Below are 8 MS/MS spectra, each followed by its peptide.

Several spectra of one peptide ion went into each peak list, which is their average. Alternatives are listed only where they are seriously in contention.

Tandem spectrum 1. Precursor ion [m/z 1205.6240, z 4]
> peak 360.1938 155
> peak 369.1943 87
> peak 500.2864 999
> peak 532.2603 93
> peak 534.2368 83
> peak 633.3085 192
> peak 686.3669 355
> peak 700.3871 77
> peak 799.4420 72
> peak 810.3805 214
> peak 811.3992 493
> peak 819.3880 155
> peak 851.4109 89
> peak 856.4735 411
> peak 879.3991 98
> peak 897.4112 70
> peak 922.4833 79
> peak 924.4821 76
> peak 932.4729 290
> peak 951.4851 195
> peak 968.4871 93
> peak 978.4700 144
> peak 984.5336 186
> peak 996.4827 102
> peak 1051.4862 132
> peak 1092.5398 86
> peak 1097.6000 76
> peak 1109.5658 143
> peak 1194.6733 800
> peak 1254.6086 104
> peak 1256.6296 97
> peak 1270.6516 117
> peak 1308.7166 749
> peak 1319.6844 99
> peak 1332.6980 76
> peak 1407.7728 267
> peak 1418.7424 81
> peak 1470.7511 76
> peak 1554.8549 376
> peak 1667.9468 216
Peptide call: RITGDNPDAPRWLSYPGFVPQLGNNAESVIFVNPLQGLWPVER (fairly confident)
Molecular formula: C221H332N60O62
Fragment ions: 500.2864 [y4], 1194.6733 [y10], 1308.7166 [y11], 856.4735 [y7], 1554.8549 [y13], 686.3669 [y5], 1407.7728 [y12], 1667.9468 [y14], 984.5336 [y8], 851.4109 [b8-H2O]

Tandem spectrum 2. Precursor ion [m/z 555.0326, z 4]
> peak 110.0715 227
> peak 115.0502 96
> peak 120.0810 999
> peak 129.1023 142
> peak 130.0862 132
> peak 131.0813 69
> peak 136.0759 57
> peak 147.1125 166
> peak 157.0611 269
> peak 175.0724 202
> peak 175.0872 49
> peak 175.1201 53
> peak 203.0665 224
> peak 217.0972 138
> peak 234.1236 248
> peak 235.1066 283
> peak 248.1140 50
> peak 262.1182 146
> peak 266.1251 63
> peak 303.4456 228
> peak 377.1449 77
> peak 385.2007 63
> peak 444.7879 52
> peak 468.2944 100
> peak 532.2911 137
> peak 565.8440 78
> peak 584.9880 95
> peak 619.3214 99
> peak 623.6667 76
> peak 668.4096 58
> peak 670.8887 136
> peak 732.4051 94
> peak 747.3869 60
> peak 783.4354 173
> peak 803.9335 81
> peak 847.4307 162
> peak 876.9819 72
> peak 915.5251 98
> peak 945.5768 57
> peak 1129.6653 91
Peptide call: SDFDFGAHPNPSGPYRVLLK (fairly confident)
Molecular formula: C102H149N27O29
Fragment ions: 120.0810 [Imm-F], 110.0715 [Imm-H], 203.0665 [b2], 175.0724 [a2], 147.1125 [y1], 129.1023 [y1-H2O], 670.8887 [y12^2], 130.0862 [y1-NH3], 584.9880 [y16^3], 1129.6653 [y10], 876.9819 [y16^2], 266.1251 [internal GAH], 136.0759 [Imm-Y], 945.5768 [y8], 444.7879 [y7^2]

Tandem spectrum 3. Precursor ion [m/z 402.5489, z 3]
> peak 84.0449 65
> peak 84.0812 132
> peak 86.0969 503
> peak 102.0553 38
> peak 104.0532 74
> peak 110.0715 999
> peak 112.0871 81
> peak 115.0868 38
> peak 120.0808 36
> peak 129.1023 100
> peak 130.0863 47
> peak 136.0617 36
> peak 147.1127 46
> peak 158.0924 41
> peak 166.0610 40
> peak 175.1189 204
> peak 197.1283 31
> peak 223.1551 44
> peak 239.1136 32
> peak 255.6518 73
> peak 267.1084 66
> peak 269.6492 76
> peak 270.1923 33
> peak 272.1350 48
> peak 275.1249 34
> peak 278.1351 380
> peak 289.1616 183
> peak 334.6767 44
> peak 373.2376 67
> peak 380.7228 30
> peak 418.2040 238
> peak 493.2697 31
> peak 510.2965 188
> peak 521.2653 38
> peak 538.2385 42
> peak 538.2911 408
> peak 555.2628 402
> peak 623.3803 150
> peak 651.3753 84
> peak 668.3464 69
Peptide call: RLMHIHENR (confident)
Molecular formula: C50H84N20O13S
Fragment ions: 110.0715 [Imm-H], 86.0969 [Imm-L/I], 538.2911 [b4], 555.2628 [y4], 278.1351 [y4^2], 418.2040 [y3], 175.1189 [y1], 510.2965 [a4], 289.1616 [y2], 623.3803 [a5], 651.3753 [b5], 112.0871 [Imm-R-NH3], 269.6492 [b4^2], 104.0532 [Imm-M], 668.3464 [y5], 373.2376 [a3], 267.1084 [internal HE], 84.0449 [Imm-E-H2O], 272.1350 [y2-NH3], 334.6767 [y5^2], 538.2385 [y4-NH3], 158.0924 [y1-NH3], 521.2653 [b4-NH3], 102.0553 [Imm-E], 270.1923 [b2], 239.1136 [internal HE-CO]

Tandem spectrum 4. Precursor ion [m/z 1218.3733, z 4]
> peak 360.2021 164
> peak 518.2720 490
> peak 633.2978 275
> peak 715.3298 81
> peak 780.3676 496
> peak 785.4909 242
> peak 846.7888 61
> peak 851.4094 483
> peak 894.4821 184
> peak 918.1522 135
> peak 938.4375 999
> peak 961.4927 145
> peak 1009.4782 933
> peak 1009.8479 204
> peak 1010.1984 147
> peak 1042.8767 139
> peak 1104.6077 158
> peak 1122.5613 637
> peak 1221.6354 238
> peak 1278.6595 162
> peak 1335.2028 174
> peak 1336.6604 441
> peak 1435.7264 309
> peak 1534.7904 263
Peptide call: RLDAQGRPIPLIAETGGMN[+0.9840]AMIVDSSALTEQVVVDVLASAFDSAGQR (fairly confident)
Molecular formula: C208H345N59O71S2
Fragment ions: 938.4375 [y9], 1009.4782 [y10], 1122.5613 [y11], 780.3676 [y7], 518.2720 [y5], 851.4094 [y8], 1336.6604 [y13], 1435.7264 [y14], 633.2978 [y6], 1534.7904 [y15], 1221.6354 [y12], 360.2021 [y3]

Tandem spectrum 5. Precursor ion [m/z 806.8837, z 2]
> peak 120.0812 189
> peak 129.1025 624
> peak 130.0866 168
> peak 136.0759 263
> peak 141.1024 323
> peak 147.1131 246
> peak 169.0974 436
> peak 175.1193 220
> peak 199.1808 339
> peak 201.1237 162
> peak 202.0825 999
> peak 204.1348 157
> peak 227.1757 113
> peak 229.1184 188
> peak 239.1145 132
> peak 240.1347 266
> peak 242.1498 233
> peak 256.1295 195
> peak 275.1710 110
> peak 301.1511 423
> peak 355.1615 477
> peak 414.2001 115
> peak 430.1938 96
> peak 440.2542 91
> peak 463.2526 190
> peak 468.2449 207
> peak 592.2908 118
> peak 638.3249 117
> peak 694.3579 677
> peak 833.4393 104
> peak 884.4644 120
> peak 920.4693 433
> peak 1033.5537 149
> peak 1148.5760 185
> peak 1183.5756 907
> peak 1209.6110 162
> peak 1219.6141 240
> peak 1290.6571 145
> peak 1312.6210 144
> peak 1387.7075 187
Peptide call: SNVEPSDFVQTFSR (fairly confident)
Molecular formula: C70H105N19O25
Fragment ions: 202.0825 [b2], 1183.5756 [y10], 301.1511 [b3], 175.1193 [y1], 120.0812 [Imm-F], 1312.6210 [y11], 884.4644 [y7], 592.2908 [y10^2], 638.3249 [y5], 430.1938 [b4]

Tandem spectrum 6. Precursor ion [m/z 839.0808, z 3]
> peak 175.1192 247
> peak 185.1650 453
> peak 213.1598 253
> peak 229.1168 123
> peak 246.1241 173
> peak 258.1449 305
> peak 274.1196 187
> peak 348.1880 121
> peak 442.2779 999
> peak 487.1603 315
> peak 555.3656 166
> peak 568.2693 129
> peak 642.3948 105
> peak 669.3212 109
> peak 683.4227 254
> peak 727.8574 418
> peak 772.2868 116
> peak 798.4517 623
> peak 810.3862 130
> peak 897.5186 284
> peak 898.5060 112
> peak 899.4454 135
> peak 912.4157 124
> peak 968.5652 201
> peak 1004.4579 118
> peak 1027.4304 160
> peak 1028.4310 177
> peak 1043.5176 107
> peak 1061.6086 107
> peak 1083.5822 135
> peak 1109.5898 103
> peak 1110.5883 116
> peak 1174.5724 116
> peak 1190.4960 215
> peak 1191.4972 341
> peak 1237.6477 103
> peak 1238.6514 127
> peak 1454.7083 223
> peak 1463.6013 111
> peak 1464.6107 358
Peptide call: SAVLSSMQGSLPGGC[+57.0215]DAVDQIPVAR (fairly confident)
Molecular formula: C104H175N31O37S2
Fragment ions: 442.2779 [y4], 798.4517 [y7], 185.1650 [internal VL-CO], 727.8574 [y14^2], 487.1603 [internal PGGC[+57.0215]D], 258.1449 [b3], 897.5186 [y8], 683.4227 [y6], 213.1598 [internal VL], 175.1192 [y1], 1454.7083 [y14], 555.3656 [y5], 1083.5822 [y10], 1043.5176 [b11-H2O]

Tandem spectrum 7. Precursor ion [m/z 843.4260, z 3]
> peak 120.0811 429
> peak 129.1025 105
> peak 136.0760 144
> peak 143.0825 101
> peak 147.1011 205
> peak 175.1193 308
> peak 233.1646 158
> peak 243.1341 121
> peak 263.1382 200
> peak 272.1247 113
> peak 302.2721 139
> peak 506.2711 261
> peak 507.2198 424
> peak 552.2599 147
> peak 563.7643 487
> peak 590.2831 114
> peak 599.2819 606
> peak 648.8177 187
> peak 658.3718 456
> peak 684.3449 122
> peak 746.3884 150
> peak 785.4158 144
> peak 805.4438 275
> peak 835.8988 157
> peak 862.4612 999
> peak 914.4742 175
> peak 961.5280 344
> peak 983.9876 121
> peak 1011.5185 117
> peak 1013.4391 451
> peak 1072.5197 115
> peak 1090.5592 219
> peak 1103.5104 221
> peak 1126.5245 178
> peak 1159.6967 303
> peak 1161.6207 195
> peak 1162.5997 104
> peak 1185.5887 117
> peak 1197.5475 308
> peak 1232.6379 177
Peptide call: SGIAHSMEEALAVAAEVGFPC[+57.0215]IIR (fairly confident)
Molecular formula: C110H178N30O34S2
Fragment ions: 862.4612 [y7], 599.2819 [b12^2], 563.7643 [b11^2], 658.3718 [y5], 1013.4391 [b10], 120.0811 [Imm-F], 507.2198 [b10^2], 961.5280 [y8], 175.1193 [y1], 1197.5475 [b12], 805.4438 [y6], 1090.5592 [y9], 1161.6207 [y10], 648.8177 [b13^2], 1126.5245 [b11], 1232.6379 [y11], 914.4742 [y17-NH3^2], 785.4158 [y15-NH3^2], 684.3449 [b14^2], 590.2831 [b12-H2O^2], 272.1247 [internal AAE], 143.0825 [internal AA]

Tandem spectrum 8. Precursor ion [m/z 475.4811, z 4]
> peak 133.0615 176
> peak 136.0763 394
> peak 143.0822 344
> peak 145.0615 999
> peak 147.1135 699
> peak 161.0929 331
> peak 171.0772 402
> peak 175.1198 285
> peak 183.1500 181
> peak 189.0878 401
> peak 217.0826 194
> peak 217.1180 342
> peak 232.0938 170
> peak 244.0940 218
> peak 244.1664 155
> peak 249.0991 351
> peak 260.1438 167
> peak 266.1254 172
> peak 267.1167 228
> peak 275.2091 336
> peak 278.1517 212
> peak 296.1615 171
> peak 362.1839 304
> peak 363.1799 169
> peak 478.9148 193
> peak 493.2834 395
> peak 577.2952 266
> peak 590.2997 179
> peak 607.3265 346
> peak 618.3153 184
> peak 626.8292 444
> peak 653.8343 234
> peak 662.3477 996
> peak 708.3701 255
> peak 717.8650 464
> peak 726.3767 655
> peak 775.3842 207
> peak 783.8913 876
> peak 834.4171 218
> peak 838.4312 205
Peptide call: SGSTDQAVRDQFNSMKK (confident)
Molecular formula: C77H127N25O29S
Fragment ions: 145.0615 [b2], 662.3477 [y11^2], 783.8913 [y13^2], 147.1135 [y1], 726.3767 [y12^2], 717.8650 [y12-NH3^2], 626.8292 [y10^2], 171.0772 [internal ST-H2O], 189.0878 [internal ST], 493.2834 [y4], 607.3265 [y5], 275.2091 [y2], 161.0929 [internal ST-CO], 577.2952 [y9^2], 653.8343 [y11-NH3^2], 834.4171 [y14^2], 244.0940 [internal DQ], 775.3842 [y13-NH3^2], 217.0826 [internal TD], 618.3153 [y10-NH3^2], 590.2997 [y5-NH3], 232.0938 [b3], 260.1438 [internal MK]

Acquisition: Sampled organism(s): Escherichia coli. Fragmentation type: HCD.